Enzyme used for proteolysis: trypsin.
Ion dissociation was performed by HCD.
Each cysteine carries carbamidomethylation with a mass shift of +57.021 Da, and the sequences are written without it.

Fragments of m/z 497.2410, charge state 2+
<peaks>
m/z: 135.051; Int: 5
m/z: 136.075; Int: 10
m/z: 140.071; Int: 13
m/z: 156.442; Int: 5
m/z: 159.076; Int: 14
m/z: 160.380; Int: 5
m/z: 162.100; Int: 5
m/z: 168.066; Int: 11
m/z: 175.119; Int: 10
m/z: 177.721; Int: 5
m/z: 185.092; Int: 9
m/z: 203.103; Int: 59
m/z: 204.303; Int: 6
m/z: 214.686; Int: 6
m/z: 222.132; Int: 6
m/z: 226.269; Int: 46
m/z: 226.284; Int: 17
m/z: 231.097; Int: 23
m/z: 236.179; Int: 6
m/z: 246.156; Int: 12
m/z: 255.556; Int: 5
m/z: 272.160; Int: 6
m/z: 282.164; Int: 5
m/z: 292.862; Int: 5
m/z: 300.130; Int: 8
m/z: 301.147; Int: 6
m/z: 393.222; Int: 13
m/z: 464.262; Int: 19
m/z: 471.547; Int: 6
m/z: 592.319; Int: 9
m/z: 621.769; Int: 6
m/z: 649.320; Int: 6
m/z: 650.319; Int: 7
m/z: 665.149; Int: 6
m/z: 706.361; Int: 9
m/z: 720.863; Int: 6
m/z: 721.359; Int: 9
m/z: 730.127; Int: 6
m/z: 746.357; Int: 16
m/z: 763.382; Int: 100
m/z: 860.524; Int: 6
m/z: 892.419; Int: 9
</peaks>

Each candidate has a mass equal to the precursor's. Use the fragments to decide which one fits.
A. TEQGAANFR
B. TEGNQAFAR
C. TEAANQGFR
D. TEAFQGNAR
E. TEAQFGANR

Answer: B

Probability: 99%
Assigned peaks:
175.119 y1
246.156 y2
393.222 y3
464.262 y4
592.319 y5
706.361 y6
763.382 y7
892.419 y8
231.097 b2
746.357 y7-NH3
203.103 a2
300.130 internal-GNQ